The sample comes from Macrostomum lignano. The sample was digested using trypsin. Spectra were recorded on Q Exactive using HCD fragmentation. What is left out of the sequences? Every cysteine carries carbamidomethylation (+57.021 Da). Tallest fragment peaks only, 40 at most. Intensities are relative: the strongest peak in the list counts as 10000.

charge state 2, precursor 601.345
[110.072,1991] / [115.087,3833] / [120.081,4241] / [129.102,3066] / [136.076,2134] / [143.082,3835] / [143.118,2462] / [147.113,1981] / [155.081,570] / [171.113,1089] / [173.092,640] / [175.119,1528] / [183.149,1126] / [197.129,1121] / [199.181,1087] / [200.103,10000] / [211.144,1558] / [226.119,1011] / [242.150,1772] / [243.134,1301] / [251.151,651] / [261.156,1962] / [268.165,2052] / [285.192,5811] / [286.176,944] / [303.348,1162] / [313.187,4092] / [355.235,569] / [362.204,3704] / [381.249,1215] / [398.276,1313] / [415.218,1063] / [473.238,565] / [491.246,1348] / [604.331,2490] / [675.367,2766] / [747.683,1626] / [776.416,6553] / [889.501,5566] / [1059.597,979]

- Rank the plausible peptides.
  1) AAGLLTALETNK [very high, 99%]

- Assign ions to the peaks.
  147.113 y1, 261.156 y2, 362.204 y3, 491.246 y4, 604.331 y5, 675.367 y6, 776.416 y7, 889.501 y8, 1059.597 y10, 143.082 b2, 200.103 b3, 313.187 b4, 129.102 y1-18, 473.238 y4-18, 115.087 a2, 285.192 a4, 143.118 int GL-28, 155.081 int TA-18, 171.113 int GL, 173.092 int TA, 242.150 int AGL, 243.134 int LE, 268.165 int LTA-18, 286.176 int LTA, 355.235 int AGLL, 415.218 int TALE

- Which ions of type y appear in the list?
  y1, y2, y3, y4, y5, y6, y7, y8 and y10.

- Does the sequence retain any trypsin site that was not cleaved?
  There are none.

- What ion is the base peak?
  m/z 200.103 is labelled b3, which refers to the first 3 residues (AAG), charge 1+.